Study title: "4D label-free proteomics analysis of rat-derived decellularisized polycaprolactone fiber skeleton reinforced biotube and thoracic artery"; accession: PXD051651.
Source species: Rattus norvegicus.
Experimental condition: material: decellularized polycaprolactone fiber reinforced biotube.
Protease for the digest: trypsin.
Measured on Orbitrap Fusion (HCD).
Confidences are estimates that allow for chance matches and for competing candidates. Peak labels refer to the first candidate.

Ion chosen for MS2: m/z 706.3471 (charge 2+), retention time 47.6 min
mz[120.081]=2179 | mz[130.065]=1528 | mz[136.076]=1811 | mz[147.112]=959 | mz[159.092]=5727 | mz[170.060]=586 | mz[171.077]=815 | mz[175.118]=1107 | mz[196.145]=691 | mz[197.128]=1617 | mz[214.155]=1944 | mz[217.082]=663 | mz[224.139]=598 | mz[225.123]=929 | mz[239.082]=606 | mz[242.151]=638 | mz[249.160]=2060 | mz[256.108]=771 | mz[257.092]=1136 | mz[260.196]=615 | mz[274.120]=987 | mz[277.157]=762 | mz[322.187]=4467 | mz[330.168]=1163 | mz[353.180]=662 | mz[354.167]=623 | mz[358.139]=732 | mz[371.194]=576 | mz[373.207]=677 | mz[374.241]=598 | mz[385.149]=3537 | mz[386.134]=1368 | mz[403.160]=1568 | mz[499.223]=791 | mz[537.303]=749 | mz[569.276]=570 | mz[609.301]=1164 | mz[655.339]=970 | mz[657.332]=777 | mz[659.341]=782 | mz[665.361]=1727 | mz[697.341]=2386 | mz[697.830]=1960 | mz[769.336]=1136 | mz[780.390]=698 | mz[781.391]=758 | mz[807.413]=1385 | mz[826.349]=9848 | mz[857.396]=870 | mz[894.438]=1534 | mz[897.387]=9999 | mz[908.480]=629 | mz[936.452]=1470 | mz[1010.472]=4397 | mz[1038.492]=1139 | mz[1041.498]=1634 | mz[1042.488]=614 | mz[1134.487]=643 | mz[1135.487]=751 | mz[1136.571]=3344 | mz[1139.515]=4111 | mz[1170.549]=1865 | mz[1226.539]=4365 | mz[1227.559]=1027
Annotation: imm F = 120.08; imm Y = 136.08; y1 = 147.11; a2 = 214.16; b2-H2O = 224.14; b2-NH3 = 225.12; b2 = 242.15; y2 = 260.20; b3-H2O = 353.18; b3-NH3 = 354.17; internal NDGA = 358.14; b3 = 371.19; y3 = 374.24; y4 = 537.30; y6 = 665.36; precursor-H2O++ = 697.34; precursor-NH3++ = 697.83; y7 = 780.39; y8 = 894.44; y9 = 1041.50; b10-H2O = 1134.49; b10-NH3 = 1135.49; y10 = 1170.55
Shortlist:
* QLEFNDGAYNIK (confidence 0.99)
Modified residues: none; Chemical formula: C63H94N16O21; Bond coverage: 9 of 11; Specificity: one end was not made by the enzyme; Residues the ladder does not order: Q1-L2, G7-A8